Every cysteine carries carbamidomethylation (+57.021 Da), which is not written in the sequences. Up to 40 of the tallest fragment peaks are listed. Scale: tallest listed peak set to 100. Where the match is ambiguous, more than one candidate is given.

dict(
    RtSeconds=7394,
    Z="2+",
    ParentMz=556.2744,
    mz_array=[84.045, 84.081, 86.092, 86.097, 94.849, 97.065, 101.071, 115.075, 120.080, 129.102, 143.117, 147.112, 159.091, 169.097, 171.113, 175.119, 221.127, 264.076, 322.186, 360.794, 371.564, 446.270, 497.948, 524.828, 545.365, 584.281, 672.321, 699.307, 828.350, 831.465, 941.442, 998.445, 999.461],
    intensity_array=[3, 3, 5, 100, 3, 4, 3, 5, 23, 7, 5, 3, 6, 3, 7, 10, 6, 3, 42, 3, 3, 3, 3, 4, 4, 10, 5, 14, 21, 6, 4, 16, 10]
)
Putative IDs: {"LGLEDFDFR": 0.99}
Formula: C51H74N12O16 | Calculated monoisotopic mass: 1110.5346 Da | Error: -0.3 ppm | Matched intensity: 69% | Residues the ladder does not order: L1-G2, F6-D7
Peak identities: [(84.045, "E-H2O immonium"), (86.097, "L/I immonium"), (120.080, "F immonium"), (143.117, "a2"), (171.113, "b2"), (175.119, "y1"), (322.186, "y2"), (584.281, "y4"), (699.307, "y5"), (828.350, "y6"), (941.442, "y7")]

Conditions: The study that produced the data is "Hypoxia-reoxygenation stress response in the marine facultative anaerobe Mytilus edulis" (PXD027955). The sample material stems from Mytilus edulis. Sample details: material: digestive gland mitochondria; extract: phosphoprotein enrichment; treatment: hypoxia-reoxygenation (10 min anoxia, 15 min reoxygenation). Proteolytic enzyme: trypsin. These spectra were measured on Q Exactive.